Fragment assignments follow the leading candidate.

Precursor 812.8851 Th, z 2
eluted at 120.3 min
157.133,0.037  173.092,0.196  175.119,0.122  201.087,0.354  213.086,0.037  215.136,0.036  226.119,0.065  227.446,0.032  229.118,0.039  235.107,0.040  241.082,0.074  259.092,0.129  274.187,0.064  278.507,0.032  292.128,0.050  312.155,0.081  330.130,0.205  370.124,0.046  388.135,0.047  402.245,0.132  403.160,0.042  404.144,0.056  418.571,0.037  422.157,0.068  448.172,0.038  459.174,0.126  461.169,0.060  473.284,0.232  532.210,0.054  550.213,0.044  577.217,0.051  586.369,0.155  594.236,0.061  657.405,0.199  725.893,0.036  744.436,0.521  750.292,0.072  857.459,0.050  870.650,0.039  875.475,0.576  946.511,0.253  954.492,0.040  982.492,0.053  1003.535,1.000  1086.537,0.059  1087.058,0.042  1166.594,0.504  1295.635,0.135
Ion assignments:
1003.54: y11
875.48: y9
744.44: y8
1166.59: y12
201.09: b2
946.51: y10
473.28: y5
330.13: b3
657.41: y7
173.09: a2
586.37: y6
1295.64: y13
402.25: y4
259.09: internal EE
459.17: b4
175.12: y1
241.08: internal EE-H2O
750.29: b7
422.16: internal EEY
274.19: y2
404.14: internal EEY-H2O
292.13: internal YGA
857.46: y9-H2O
388.14: internal EEE
370.12: internal EEE-H2O
Peptide call: AEEEYGAMSAIAGAVR - 0.99
Modifications: none
Precursor error: -0.4 ppm
Intensity explained: 84%
Bonds covered: 13 of 15
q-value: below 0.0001
Source protein: Ferredoxin oxidoreductase alpha subunit (forA2, O67229)
Position in protein: 71-86
Protein's organism: Aquifex aeolicus
Observed mass: 1623.756 Da
Stretches of unproven order: A1-E2, G13-A14

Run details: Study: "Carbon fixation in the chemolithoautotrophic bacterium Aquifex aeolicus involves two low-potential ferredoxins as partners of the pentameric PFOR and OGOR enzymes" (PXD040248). Derived from Aquifex aeolicus. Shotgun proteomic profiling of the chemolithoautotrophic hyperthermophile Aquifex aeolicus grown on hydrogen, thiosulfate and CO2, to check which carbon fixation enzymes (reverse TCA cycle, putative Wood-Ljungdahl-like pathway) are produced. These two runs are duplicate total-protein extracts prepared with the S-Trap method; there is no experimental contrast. Recorded for this sample: strain: VF5; material: cells; medium: SME mineral medium with thiosulfate under H2/CO2; time: late exponential phase; extract: total protein extract (5% SDS), S-Trap digestion. The protein sample was treated with trypsin for digestion. Run on Q Exactive, fragmented with HCD.